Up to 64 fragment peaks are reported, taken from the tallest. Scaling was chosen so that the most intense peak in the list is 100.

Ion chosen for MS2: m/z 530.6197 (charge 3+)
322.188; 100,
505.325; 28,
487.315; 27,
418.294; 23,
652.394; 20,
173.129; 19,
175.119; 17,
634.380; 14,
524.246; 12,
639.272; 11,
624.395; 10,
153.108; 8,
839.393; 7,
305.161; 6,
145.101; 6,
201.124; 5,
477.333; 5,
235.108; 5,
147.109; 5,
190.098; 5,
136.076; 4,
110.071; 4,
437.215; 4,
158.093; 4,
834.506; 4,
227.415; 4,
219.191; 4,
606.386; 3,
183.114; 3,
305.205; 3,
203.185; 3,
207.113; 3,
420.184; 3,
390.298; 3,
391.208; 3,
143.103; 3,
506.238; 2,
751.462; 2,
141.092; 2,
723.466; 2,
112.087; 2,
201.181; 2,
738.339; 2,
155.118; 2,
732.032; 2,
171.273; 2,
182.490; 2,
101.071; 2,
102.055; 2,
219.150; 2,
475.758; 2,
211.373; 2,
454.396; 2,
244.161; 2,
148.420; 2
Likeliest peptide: [iTRAQ8plex]-LSFVTVDSN[Deamidated]FR
Certainty: high, 99%
Modifications: an iTRAQ 8-plex tag on the N-terminus and deamidation on N9 | Precursor error: -2.0 ppm | Matched intensity: 81% | Precursor neutral mass: 1588.837 Da | Residues the ladder does not order: none
Peaks accounted for:
ion	m/z
immonium R-NH3	112.087
y1-NH3	158.093
VT-CO internal	173.129
y1	175.119
VT-H2O internal	183.114
VT internal	201.124
SF-CO internal	207.113
SF internal	235.108
y2-NH3	305.161
y2	322.188
a1	390.298
b1	418.294
y3-NH3	420.184
y3	437.215
a2	477.333
b2-H2O	487.315
b2	505.325
y4-H2O	506.238
y4	524.246
a3	624.395
b3-H2O	634.380
y5	639.272
b3	652.394
a4	723.466
y6	738.339
b4	751.462
b5-H2O	834.506
y7	839.393

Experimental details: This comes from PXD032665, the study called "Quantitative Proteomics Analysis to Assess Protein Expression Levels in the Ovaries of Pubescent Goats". The sample comes from Capra hircus. The sample: strain: Anhui white goat; material: ovary; itraq mix: prepubertal and pubertal ovaries. enzyme=trypsin. Instrument: Q Exactive HF.